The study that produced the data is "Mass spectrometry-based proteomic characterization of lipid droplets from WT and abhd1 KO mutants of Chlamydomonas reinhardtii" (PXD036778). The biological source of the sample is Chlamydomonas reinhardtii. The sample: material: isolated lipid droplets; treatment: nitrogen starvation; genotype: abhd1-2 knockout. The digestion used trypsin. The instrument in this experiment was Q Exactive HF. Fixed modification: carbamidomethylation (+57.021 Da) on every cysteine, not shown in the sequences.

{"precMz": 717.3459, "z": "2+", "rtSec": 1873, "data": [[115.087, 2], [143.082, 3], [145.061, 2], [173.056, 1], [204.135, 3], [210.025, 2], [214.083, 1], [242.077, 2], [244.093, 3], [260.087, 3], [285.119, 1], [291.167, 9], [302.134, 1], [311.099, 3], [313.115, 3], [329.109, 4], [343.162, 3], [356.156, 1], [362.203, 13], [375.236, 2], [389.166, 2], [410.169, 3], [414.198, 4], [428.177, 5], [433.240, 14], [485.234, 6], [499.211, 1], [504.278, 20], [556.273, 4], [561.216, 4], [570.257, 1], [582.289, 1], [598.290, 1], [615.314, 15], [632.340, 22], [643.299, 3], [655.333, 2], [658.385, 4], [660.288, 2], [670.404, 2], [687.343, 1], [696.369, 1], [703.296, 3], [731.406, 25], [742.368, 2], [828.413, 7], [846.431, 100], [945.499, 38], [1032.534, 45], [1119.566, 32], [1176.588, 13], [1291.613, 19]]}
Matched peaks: y2 +GK (204.135), y3 +S (291.167), y4 +A (362.203), y5 +A (433.240), y6 +A (504.278), y7 +Q (632.340), y8 +V (731.406), y9 +D (846.431), y10 +V (945.499), y11 +S (1032.534), y12 +S (1119.566), y13 +G (1176.588), y14 +N[Deamidated] (1291.613), b2 +AA (143.082), b8 (703.296), y7-NH3 (615.314), b7-H2O (570.257), a2 (115.087), internal-GS (145.061), internal-N[Deamidated]G (173.056), internal-N[Deamidated]GS-H2O (242.077), internal-AN[Deamidated]G (244.093), internal-N[Deamidated]GS (260.087), internal-SVD (302.134), internal-DVQ (343.162), internal-SSVD (389.166), internal-DVQA (414.198)
Top hit: AAN[Deamidated]GSSVDVQAAASGK
Posterior probability: 99%
Mods: deamidation on N3
Monoisotopic mass: 1432.6794 Da
Precursor error: -1.5 ppm
Intensity explained: 86%
Cleavages seen: 13 of 15
From protein: Serine aminopeptidase S33 domain-containing protein (CHLRE_17g718600v5, A0A2K3CQ50)
Taxon: Chlamydomonas reinhardtii
Precursor neutral mass: 1432.677 Da
Order not fixed by the main ion series: G15-K16